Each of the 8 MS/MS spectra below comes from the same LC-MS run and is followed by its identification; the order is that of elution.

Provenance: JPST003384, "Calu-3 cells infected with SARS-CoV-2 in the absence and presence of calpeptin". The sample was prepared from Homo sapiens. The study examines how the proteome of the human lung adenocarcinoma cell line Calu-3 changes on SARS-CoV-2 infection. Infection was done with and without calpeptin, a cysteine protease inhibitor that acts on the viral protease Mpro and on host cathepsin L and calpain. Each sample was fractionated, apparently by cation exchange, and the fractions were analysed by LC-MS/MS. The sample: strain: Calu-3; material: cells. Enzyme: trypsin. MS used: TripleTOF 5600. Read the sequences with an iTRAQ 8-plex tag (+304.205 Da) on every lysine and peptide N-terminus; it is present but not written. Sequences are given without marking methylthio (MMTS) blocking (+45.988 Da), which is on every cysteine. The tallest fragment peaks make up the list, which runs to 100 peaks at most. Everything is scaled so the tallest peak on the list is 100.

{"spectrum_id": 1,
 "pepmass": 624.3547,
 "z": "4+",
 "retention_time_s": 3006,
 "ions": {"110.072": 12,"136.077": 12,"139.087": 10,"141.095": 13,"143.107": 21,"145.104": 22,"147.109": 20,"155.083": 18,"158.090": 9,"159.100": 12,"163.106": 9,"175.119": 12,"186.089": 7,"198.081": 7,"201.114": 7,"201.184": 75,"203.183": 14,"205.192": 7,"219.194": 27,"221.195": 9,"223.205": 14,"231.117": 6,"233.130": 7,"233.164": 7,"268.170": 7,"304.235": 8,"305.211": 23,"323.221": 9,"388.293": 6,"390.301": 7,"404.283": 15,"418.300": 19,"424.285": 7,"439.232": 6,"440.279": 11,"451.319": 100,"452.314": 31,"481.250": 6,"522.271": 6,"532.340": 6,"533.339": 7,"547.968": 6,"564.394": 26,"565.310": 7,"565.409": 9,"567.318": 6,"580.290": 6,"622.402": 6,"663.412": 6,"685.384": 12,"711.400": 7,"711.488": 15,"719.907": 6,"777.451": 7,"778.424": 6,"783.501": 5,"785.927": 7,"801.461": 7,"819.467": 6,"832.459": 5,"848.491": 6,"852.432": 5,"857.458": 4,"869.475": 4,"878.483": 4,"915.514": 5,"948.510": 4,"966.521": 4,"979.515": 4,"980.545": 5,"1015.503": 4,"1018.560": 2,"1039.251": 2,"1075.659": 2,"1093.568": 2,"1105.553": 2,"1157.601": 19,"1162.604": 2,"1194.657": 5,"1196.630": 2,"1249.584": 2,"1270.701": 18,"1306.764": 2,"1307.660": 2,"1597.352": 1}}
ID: GAMITHQNIVSNAAAFLK
Probability: 90%
Also possible: none found
Marked peaks: 451.319 y1 +K, 564.394 y2 +L, 915.514 b6, 1157.601 b8 +QN, 1270.701 b9 +I, 685.384 b10++ +V, 785.927 b12++ +SN, 110.072 Imm-H, 305.211 cleaved tag

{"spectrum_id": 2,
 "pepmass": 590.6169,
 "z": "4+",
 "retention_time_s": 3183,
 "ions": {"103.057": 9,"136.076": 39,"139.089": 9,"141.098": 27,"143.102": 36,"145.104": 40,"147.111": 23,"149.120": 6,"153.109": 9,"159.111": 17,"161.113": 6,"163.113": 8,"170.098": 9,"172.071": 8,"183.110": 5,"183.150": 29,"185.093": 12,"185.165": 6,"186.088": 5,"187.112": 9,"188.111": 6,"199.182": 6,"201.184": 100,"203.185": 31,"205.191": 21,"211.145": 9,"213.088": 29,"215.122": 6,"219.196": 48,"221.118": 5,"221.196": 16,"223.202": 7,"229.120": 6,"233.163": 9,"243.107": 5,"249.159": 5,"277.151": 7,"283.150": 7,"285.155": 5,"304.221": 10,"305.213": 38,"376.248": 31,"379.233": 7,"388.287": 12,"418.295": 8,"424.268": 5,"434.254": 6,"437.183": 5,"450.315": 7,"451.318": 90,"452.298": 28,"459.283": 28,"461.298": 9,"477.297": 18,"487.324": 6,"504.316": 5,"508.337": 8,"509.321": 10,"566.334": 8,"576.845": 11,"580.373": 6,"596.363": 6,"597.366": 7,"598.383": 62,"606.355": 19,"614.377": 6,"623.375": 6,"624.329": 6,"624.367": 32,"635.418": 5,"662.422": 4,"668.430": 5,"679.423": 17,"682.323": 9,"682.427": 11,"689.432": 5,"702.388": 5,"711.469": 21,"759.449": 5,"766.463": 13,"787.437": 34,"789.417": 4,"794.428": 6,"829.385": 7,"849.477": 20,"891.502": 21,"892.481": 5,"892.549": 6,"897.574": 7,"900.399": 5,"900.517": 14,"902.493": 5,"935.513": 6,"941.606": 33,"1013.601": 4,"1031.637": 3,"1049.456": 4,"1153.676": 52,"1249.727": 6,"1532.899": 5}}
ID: FGKPDPIVSVIFK
Probability: 99%
Also possible: none found
Marked peaks: 451.318 y1 +K, 598.383 y2 +F, 711.469 y3 +I, 897.574 y5 +SV, 941.606 b3 +FGK, 1153.676 b5 +PD, 682.427 b7++ +PI, 580.373 y2-H2O, 1532.899 b9-NH3, 766.463 b9-H2O++, 305.213 cleaved tag

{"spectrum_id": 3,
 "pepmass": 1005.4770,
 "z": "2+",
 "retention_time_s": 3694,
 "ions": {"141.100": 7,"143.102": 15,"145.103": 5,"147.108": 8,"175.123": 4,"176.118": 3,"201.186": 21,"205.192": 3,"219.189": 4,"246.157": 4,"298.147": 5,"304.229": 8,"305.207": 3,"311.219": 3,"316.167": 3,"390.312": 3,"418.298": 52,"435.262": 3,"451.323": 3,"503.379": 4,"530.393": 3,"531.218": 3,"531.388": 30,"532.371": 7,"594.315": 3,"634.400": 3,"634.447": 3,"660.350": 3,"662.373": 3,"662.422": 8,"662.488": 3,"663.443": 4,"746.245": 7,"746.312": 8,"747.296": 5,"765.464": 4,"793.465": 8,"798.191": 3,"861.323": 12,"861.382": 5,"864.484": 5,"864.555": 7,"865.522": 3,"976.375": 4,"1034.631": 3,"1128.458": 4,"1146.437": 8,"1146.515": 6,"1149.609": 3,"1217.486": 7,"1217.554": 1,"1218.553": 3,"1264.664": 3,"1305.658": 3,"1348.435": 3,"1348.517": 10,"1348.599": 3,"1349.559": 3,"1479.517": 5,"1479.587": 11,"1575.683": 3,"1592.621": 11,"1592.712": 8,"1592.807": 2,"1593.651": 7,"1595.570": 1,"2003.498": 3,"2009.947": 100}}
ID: LLMMAGIDDCYTSAR
Probability: 99%
Also possible: none found
Marked peaks: 246.157 y2 +AR, 861.323 y7, 1146.437 y10 +GID, 1217.486 y11 +A, 1348.517 y12 +M, 1479.587 y13 +M, 418.298 b1 +L, 531.388 b2 +L, 662.422 b3 +M, 793.465 b4 +M, 864.484 b5 +A, 1149.609 b8 +GID, 1264.664 b9 +D, 316.167 y3-NH3, 1128.458 y10-H2O, 503.379 a2, 765.464 a4, 2009.947 p

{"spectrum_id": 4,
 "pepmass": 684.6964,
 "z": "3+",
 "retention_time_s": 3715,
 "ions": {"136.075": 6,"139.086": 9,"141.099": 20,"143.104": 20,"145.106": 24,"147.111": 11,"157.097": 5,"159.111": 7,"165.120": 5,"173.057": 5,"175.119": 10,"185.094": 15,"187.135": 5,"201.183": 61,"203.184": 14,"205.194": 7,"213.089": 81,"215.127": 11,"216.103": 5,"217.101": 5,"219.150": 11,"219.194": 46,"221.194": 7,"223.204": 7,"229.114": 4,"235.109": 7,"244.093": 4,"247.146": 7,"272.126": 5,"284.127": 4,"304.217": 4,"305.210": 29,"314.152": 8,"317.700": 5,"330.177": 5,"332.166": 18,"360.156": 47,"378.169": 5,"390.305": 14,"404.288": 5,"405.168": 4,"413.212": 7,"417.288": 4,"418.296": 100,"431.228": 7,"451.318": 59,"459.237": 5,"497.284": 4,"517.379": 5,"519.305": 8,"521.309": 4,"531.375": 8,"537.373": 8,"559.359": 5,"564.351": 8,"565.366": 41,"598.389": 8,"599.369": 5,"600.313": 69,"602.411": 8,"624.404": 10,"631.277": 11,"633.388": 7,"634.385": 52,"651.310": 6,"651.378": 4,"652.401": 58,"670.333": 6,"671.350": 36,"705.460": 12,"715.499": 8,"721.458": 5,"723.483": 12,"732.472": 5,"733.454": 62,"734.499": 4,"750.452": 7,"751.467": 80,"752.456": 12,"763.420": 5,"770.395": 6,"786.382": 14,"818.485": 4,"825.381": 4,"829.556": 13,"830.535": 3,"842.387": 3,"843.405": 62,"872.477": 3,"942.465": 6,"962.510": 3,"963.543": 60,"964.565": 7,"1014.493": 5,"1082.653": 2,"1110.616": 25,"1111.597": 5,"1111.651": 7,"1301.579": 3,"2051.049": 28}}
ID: LFSVPDFVGDACK
Probability: 99%
Also possible: none found
Marked peaks: 451.318 y1 +K, 600.313 y2 +C, 671.350 y3 +A, 786.382 y4 +D, 843.405 y5 +G, 942.465 y6 +V, 651.310 y9++ +PDF, 418.296 b1 +L, 565.366 b2 +F, 652.401 b3 +S, 751.467 b4 +V, 963.543 b6 +PD, 1110.616 b7 +F, 825.381 y5-H2O, 634.385 b3-H2O, 733.454 b4-H2O, 390.305 a1, 537.373 a2, 624.404 a3, 157.097 int(VG), 173.057 int(GD), 219.150 int(FV-CO), 235.109 int(FS), 244.093 int(GDA), 247.146 int(FV), 272.126 int(VGD), 360.156 int(PDF), 431.228 int(FSVP), 305.210 cleaved tag

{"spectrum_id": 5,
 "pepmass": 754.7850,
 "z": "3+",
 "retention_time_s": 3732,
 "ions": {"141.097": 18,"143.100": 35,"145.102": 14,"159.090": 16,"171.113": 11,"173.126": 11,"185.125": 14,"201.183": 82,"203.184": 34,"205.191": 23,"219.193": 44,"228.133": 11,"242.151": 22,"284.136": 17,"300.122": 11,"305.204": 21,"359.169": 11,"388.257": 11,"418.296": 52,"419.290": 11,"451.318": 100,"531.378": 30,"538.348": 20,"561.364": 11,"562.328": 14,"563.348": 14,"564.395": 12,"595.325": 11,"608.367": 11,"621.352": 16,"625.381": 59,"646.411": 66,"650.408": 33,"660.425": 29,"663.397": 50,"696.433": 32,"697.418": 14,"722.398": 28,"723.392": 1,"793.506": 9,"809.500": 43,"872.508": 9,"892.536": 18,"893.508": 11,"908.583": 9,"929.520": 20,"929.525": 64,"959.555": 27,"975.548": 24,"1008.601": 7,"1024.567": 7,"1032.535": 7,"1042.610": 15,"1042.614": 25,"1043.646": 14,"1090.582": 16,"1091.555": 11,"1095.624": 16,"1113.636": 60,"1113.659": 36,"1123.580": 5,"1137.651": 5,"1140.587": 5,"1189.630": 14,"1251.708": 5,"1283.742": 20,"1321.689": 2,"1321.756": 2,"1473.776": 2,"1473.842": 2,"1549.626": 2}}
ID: ILDPEGLALGAVIASSK
Probability: 99%
Also possible: none found
Marked peaks: 451.318 y1 +K, 538.348 y2 +S, 625.381 y3 +S, 696.433 y4 +A, 809.500 y5 +I, 908.583 y6 +V, 418.296 b1 +I, 531.378 b2 +L, 646.411 b3 +D, 872.508 b5 +PE, 929.525 b6 +G, 1042.610 b7 +L, 1113.636 b8 +A, 1283.742 b10 +LG, 608.367 y3-NH3, 1095.624 b8-H2O, 228.133 int(GAV), 242.151 int(GLA)

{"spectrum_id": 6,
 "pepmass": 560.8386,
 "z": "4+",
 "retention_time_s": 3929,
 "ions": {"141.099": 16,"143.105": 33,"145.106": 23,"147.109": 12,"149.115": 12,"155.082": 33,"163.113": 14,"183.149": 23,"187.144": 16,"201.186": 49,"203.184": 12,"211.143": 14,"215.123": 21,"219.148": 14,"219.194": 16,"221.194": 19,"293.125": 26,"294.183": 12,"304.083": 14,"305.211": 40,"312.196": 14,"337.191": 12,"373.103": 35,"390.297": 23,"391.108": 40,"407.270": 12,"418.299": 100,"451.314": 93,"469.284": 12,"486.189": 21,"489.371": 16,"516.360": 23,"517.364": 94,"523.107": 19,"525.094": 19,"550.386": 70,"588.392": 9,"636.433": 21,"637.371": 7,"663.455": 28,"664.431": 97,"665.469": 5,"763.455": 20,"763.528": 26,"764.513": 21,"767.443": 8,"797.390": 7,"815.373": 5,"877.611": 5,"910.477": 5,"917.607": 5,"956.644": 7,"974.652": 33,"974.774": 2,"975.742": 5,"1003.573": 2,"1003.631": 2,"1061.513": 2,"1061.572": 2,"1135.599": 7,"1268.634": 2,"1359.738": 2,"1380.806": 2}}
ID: IVFVPGCSIPLTIVK
Probability: 99%
Also possible: none found
Marked peaks: 451.314 y1 +K, 550.386 y2 +V, 764.513 y4 +TI, 877.611 y5 +L, 974.652 y6 +P, 1380.806 y10, 418.299 b1 +I, 517.364 b2 +V, 664.431 b3 +F, 956.644 y6-H2O, 1135.599 b8-H2O, 390.297 a1, 489.371 a2, 636.433 a3, 155.082 int(PG), 183.149 int(IP-CO), 211.143 int(IP), 391.108 int(PGCS), 305.211 cleaved tag

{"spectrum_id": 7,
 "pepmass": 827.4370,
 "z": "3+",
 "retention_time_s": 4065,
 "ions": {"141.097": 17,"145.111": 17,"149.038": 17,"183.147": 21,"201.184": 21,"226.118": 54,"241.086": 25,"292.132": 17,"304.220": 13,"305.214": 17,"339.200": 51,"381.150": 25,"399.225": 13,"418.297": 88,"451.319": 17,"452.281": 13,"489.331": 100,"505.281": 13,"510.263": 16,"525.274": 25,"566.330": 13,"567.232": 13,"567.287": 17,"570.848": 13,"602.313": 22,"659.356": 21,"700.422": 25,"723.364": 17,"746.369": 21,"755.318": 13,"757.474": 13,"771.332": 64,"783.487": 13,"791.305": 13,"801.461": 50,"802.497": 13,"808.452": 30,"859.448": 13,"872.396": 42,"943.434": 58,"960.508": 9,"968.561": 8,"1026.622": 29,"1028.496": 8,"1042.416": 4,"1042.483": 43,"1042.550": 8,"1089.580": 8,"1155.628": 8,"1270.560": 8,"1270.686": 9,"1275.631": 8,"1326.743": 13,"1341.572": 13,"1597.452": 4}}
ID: IAPNTPQLADIVATGFSVCGR
Probability: 85%
Also possible: none found
Marked peaks: 567.232 y5, 771.332 y7 +GF, 1042.483 y10 +VAT, 418.297 b1 +I, 489.331 b2 +A, 700.422 b4 +PN, 339.200 int(PQL), 399.225 int(ADIV), 305.214 cleaved tag

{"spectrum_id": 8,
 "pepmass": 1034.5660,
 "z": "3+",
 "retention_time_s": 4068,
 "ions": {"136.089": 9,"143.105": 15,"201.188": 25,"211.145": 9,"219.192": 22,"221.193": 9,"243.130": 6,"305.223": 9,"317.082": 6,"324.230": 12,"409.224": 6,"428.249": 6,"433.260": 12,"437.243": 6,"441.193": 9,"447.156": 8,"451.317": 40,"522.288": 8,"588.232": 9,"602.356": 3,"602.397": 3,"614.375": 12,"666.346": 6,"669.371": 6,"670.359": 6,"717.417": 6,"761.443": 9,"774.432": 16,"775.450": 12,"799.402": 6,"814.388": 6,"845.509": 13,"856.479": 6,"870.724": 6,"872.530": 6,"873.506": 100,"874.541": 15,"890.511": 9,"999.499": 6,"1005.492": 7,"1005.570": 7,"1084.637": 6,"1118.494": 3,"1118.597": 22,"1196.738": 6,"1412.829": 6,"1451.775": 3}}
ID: QGLNGVPILSEEELSLLDEFYK
Probability: 90%
Also possible: none found
Marked peaks: 451.317 y1 +K, 614.375 y2 +Y, 761.443 y3 +F, 1118.597 y6 +LDE, 717.417 b4, 774.432 b5 +G, 873.506 b6 +V, 1196.738 b9 +PIL, 1412.829 b11 +SE, 437.243 y4-NH3++, 856.479 b6-NH3, 845.509 a6, 211.145 int(PI), 243.130 int(EL)